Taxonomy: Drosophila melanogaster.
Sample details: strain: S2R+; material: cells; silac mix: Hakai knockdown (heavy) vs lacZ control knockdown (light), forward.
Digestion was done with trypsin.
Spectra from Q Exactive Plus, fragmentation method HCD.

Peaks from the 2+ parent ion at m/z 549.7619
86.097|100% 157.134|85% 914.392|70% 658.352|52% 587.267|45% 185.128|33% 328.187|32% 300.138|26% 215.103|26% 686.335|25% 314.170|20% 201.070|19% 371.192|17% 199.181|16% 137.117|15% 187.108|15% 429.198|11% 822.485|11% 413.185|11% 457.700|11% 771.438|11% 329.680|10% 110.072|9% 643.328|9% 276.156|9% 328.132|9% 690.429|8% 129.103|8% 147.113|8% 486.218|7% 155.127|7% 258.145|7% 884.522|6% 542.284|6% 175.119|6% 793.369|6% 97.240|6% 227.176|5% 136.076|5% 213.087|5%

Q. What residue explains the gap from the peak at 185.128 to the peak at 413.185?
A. A difference of 228.057 is observed; it matches cysteine (C) with N-ethylmaleimide, residue mass 228.057.

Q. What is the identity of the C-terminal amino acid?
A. Arginine [R].

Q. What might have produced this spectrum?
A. AIC[Nethylmaleimide]VTDGER[Label:13C(6)15N(4)] 99%

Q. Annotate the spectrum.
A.
86.10,L/I immonium
157.13,a2
185.13,b2
300.14,int C[Nethylmaleimide]V-CO
314.17,y2
328.13,int C[Nethylmaleimide]V
371.19,y3
413.19,b3
457.70,y7++
486.22,y4
587.27,y5
686.34,y6
914.39,b8

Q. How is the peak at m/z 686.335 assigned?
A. The signal at m/z 686.335 is annotated y6: the last 6 residues (VTDGER), charge 1+.